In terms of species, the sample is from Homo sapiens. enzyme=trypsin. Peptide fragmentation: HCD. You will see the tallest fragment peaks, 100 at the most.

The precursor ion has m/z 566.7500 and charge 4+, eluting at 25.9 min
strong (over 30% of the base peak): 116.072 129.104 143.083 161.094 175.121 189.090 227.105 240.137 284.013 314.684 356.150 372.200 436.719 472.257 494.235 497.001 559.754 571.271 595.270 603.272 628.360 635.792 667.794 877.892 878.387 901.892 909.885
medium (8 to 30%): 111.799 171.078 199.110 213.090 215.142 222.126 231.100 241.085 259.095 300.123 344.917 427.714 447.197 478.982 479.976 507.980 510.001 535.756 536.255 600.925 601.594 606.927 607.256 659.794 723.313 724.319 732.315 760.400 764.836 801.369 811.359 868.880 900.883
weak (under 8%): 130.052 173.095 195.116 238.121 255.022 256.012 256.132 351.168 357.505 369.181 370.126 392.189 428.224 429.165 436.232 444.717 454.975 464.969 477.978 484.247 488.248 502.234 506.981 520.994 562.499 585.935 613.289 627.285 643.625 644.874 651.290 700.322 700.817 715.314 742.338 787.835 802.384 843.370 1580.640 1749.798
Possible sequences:
1) STEKPEEEEAM[Oxidation]DEDRPAER, near certain
Modifications: oxidation on M11 | Elemental formula: C89H142N26O41S | Theoretical neutral mass: 2262.9546 Da | Error: +7.2 ppm | Cleavages seen: 11 of 18 | Source protein: Visual system homeobox 2 (VSX2, P58304) | Position in protein: 333-351 | Species: Homo sapiens
Assignments: 175.121 y1 +R | 472.257 y4 +PAE | 628.360 y5 +R | 314.684 y5^2 | 372.200 y6^2 +D | 436.719 y7^2 +E | 494.235 y8^2 +D | 603.272 y10^2 +AM[Oxidation] | 667.794 y11^2 +E | 732.315 y12^2 +E | 909.885 y15^2 +PEE | 606.927 y15^3 | 189.090 b2 +ST | 801.369 b7 | 427.714 y7-H2O^2 | 571.271 y10-CH4SO^2 | 635.792 y11-CH4SO^2 | 723.313 y12-H2O^2 | 787.835 y13-H2O^2 | 877.892 y15-CH4SO^2 | 900.883 y15-H2O^2 | 171.078 b2-H2O | 300.123 b3-H2O | 428.224 b4-H2O | 161.094 a2 | 562.499 precursor-NH3^4 | 356.150 internal-PEE | 484.247 internal-EKPE | 607.256 y15^3+i | 878.387 y15-CH4SO^2+i